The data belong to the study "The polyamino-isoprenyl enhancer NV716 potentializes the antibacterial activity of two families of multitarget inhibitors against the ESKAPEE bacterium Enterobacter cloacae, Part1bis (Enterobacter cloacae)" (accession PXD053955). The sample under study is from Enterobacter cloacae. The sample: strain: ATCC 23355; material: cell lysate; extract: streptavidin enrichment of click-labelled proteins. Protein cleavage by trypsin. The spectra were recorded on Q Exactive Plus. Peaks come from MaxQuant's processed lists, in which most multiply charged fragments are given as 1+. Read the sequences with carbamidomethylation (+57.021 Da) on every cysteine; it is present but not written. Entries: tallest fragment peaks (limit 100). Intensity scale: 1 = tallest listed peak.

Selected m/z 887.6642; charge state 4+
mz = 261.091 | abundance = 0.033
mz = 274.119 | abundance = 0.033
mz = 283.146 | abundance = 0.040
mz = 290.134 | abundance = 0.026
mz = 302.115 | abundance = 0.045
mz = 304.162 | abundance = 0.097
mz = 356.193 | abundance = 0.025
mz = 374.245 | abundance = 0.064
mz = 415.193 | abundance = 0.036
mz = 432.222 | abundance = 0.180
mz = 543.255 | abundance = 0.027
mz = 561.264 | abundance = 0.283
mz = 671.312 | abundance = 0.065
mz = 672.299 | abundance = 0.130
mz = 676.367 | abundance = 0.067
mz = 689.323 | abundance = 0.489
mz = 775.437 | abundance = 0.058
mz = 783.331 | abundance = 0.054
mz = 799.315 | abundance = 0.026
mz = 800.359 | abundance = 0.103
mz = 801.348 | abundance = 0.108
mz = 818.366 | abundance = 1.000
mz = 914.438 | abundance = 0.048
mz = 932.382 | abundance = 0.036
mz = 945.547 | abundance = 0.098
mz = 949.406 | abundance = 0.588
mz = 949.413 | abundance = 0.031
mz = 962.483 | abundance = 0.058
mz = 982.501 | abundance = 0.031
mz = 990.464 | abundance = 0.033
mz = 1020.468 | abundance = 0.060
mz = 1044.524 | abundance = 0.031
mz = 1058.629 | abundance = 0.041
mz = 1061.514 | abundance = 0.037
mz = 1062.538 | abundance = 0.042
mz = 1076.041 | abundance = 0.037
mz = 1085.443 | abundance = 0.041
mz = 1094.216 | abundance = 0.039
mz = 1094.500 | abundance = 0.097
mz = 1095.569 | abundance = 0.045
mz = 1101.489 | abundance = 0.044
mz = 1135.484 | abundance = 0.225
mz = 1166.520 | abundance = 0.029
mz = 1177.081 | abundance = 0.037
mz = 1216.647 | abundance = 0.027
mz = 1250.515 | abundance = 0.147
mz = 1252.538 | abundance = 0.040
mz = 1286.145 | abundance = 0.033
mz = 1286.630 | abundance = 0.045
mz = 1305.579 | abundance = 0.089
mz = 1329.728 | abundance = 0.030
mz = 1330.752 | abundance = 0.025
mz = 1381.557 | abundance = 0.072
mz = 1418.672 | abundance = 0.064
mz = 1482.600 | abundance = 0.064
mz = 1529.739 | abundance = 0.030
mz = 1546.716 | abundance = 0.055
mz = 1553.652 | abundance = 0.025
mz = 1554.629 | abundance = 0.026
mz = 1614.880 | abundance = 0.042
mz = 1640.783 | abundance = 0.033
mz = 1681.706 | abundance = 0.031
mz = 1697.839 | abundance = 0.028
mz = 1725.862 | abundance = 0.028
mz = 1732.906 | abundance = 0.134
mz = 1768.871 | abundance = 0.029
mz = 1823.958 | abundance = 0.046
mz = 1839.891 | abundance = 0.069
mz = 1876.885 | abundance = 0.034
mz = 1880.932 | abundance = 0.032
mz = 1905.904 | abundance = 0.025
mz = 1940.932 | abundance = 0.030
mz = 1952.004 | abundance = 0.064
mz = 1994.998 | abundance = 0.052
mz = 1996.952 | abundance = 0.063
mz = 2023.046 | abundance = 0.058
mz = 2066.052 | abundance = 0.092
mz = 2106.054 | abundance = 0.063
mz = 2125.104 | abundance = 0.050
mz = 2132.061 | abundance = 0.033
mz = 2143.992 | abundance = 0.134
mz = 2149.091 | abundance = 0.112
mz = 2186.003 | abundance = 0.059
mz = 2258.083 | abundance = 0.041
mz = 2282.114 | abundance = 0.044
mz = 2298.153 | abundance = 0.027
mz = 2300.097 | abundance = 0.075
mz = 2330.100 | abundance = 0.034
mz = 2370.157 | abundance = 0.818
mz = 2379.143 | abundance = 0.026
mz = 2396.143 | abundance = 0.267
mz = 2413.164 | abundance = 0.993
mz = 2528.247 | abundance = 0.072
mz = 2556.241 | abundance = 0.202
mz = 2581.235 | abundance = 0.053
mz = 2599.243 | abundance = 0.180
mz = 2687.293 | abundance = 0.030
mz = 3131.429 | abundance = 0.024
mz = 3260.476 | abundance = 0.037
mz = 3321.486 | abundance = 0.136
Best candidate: ILFYTGVNHK[+43.0058]IGEVHDGAATMDWMEQEQER (good)
PTMs: carbamylation on K10
Elemental formula: C154H231N43O50S2
Calculated mass: 3546.6296 Da
Share of listed intensity explained: 60%
Bonds covered: 18 of 29
Observed mass: 3546.628 Da
Residues whose order the peaks leave open: Y4-K10, G12-V14, H15-D16, E29-R30
Ions assigned: 818.37 (y6), 2413.16 (b22), 949.41 (y7), 689.32 (y5), 561.26 (y4), 2396.14 (b22-NH3), 1135.48 (y8), 432.22 (y3), 2599.24 (b23), 1250.52 (y9), 3321.49 (y28), 672.30 (y5-NH3), 2149.09 (b20-H2O), 801.35 (y6-NH3), 800.36 (y6-H2O), 304.16 (y2), 2066.05 (b19), 1381.56 (y10), 671.31 (y5-H2O), 1482.60 (y11), 374.25 (b3), 962.48 (b17++), 2581.24 (b23-H2O), 1995.00 (b18), 302.12 (int. DW), 1614.88 (b14), 932.38 (y7-NH3), 415.19 (y3-NH3), 274.12 (int. DW-CO), 261.09 (int. ME), 1681.71 (y14), 1329.73 (b11), 1216.65 (b10), 2298.15 (b21), 543.26 (y4-H2O), 1553.65 (y12)